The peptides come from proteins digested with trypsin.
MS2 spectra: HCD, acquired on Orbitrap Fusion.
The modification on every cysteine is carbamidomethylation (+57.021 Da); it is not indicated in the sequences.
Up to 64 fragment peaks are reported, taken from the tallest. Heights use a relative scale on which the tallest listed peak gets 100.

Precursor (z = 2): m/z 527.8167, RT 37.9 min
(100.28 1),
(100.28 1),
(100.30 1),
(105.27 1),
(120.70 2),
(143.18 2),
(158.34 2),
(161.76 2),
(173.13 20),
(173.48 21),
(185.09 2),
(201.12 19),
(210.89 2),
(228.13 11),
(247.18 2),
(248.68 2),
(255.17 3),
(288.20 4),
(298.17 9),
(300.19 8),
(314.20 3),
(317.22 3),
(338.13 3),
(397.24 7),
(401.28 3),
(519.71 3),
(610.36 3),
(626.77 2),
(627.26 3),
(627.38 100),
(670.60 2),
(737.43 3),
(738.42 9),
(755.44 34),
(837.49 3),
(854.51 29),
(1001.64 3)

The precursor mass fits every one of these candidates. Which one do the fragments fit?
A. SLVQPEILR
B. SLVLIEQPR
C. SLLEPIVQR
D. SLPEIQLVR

A fits best. Matches among the b and y ions: 8 for A, 4 for B, 2 for C and 3 for D.

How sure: 99%
Fragment matches: 173.13 [a2], 201.12 [b2], 228.13 [VQ internal], 288.20 [y2], 300.19 [b3], 314.20 [y5²⁺], 401.28 [y3], 610.36 [y5-NH3], 627.38 [y5], 737.43 [y6-H2O], 738.42 [y6-NH3], 755.44 [y6], 837.49 [y7-NH3], 854.51 [y7]